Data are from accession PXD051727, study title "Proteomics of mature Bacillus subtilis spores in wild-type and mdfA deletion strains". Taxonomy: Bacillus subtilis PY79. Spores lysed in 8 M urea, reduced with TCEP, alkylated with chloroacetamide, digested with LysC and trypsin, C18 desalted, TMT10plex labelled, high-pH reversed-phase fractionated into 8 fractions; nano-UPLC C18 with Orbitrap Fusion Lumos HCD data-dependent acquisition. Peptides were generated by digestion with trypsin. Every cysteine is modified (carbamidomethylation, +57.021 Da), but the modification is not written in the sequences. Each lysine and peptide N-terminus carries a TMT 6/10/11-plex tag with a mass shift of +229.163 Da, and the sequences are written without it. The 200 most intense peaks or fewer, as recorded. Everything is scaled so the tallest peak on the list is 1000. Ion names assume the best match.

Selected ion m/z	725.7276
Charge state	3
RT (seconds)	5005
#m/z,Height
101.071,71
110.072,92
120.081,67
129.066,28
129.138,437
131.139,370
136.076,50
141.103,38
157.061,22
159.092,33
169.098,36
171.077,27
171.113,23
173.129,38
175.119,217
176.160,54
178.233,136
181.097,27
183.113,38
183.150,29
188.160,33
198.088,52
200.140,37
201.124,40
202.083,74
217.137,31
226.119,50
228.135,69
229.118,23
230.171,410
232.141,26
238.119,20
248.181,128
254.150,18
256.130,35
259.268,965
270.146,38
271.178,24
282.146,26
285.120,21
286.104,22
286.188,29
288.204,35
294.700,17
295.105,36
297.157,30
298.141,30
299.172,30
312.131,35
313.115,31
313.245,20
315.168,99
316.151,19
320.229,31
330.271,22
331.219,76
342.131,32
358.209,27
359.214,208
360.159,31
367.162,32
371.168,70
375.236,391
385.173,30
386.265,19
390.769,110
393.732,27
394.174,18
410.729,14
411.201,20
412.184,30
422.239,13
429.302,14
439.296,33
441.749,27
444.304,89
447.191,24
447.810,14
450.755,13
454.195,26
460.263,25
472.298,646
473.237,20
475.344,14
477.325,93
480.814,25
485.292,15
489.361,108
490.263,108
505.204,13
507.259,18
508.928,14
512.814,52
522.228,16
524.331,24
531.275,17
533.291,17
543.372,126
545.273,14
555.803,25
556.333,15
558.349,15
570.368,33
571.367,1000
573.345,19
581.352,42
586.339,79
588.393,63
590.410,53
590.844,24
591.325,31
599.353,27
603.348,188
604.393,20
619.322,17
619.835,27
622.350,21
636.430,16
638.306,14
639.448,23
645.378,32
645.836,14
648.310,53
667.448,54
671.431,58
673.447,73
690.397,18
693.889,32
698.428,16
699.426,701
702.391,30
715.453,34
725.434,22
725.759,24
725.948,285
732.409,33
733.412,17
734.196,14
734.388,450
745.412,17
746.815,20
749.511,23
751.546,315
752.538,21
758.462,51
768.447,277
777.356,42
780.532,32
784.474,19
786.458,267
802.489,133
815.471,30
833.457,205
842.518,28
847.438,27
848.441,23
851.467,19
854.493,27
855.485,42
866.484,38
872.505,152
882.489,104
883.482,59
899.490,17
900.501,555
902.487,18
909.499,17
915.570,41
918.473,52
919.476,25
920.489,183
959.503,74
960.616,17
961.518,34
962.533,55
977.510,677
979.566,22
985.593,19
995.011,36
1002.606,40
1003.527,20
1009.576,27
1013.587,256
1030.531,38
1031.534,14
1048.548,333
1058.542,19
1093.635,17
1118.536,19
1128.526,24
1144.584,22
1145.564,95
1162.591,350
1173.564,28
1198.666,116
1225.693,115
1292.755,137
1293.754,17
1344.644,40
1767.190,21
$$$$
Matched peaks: {"175.119": "y1", "288.204": "y2", "375.236": "y3", "490.263": "y4", "603.348": "y5", "734.388": "y6", "833.457": "y7", "920.489": "y8", "977.510": "y9", "1048.548": "y10", "1162.591": "y11", "359.214": "b1", "472.298": "b2", "571.367": "b3", "699.426": "b4", "786.458": "b5", "900.501": "b6", "1013.587": "b7", "1198.666": "b9", "271.178": "y2-NH3", "358.209": "y3-NH3", "473.237": "y4-NH3", "902.487": "y8-H2O", "959.503": "y9-H2O", "1030.531": "y10-H2O", "1144.584": "y11-H2O", "1145.564": "y11-NH3", "768.447": "b5-H2O", "882.489": "b6-H2O", "331.219": "a1", "444.304": "a2", "543.372": "a3", "671.431": "a4", "758.462": "a5", "872.505": "a6", "985.593": "a7", "129.066": "AG internal", "173.129": "SL-CO internal", "183.113": "SL-H2O internal", "200.140": "VQ-CO internal", "201.124": "SL internal", "202.083": "SN internal", "228.135": "VQ internal", "229.118": "LD internal", "297.157": "VQS-H2O internal", "298.141": "LDS-H2O internal", "299.172": "LNA internal", "315.168": "VQS internal", "316.151": "LDS internal", "360.159": "MLD internal", "447.191": "MLDS internal", "101.071": "Imm-Q", "230.171": "cleaved tag", "129.138": "tag reporter", "131.139": "tag reporter", "1031.534": "y10-H2O iso1"}
Candidates, best first: {"ELVQSNLNAGSVMLDSLR": "99%"}
Formula: C89[13C]4H160N25[15N]O31S; Monoisotopic mass: 2174.1568 Da; Mass error: +1.9 ppm; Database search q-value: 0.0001; From protein: Oxalate decarboxylase OxdD (oxdD, O34767); Residues whose order the peaks leave open: none